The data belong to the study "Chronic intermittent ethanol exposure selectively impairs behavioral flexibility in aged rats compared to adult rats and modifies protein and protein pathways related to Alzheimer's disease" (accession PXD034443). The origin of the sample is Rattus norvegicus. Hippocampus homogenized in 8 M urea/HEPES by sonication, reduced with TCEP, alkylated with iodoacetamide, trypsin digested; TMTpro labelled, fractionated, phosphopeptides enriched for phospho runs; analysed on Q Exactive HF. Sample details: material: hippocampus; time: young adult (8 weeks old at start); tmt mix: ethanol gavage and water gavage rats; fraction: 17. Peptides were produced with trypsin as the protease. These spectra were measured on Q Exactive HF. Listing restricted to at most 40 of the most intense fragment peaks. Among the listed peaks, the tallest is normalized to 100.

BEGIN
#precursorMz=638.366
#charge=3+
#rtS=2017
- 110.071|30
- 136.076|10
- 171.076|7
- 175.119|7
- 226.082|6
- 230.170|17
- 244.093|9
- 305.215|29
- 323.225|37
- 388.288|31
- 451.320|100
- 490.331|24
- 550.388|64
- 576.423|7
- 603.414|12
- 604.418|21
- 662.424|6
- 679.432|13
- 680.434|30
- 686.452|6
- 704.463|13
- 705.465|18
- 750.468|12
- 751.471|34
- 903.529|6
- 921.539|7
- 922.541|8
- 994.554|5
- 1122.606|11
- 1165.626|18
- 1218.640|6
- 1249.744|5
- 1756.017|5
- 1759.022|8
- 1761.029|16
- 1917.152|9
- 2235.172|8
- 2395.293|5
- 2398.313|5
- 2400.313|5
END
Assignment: K(+304.21)GITSENEAEVK(+304.21)
ID confidence: 90%
Also possible: (+304.21)-KGITSENEAEVK(+304.21) (5%)
Modifications: a TMTpro tag on K1 and a TMTpro tag on K12 | Theoretical neutral mass: 1912.0763 Da | Matched intensity: 42% | Bond coverage: 8 of 11 | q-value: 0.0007 | Precursor neutral mass: 1912.076 Da | Order taken from the database: K1-G2, E6-E8
Interpreted peaks (best match): {"305.215": "intact tag", "451.320": "y1+", "490.331": "b2+", "550.388": "y2+", "603.414": "b3+", "679.432": "y3+", "686.452": "b4-H2O+", "704.463": "b4+", "750.468": "y4+", "1122.606": "y7+"}